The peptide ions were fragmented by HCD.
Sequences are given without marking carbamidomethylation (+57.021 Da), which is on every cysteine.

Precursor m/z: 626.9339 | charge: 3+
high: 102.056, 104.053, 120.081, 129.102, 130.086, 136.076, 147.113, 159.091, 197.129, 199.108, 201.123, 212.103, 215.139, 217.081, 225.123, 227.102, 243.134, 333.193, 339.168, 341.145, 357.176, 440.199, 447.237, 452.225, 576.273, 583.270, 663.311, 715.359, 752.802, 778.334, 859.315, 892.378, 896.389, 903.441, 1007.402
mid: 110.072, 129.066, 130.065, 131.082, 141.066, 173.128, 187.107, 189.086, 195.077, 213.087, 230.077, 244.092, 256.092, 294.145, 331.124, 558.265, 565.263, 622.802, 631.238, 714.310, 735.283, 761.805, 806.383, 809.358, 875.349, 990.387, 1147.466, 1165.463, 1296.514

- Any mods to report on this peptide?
  None.

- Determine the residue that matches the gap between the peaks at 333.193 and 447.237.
  The gap is 114.044, which matches asparagine (N), residue mass 114.043.

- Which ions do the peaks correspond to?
  147.113 y1, 333.193 y2, 447.237 y3, 576.273 y4, 663.311 y5, 778.334 y6, 892.378 y7, 1007.402 y8, 1165.463 y10, 1296.514 y11, 761.805 y13++, 243.134 b2, 357.176 b3, 583.270 b5, 714.310 b6, 129.102 y1-H2O, 130.086 y1-NH3, 558.265 y4-H2O, 875.349 y7-NH3, 990.387 y8-NH3, 1147.466 y10-H2O, 752.802 y13-H2O++, 225.123 b2-H2O, 339.168 b3-H2O, 565.263 b5-H2O, 102.056 a1, 215.139 a2, 189.086 internal-TD-CO, 199.108 internal-PE-CO, 212.103 internal-NP, 217.081 internal-TD, 227.102 internal-PE, 230.077 internal-DN, 244.092 internal-EN, 331.124 internal-TDN, 341.145 internal-NPE, 631.238 internal-PEMGTD, 104.053 imm(M), 159.091 imm(W)

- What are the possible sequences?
    ELNPEMGTDNDSENWK | 99%

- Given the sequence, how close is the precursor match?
  That is an error of +3.2 ppm, since the calculated m/z is 626.9319.

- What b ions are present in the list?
  b2, b3, b5 and b6.

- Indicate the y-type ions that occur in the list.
  y1, y2, y3, y4, y5, y6, y7, y8, y10, y11 and y13.

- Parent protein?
  L-lactate dehydrogenase B chain (LDHB, P07195), residues 214 to 229.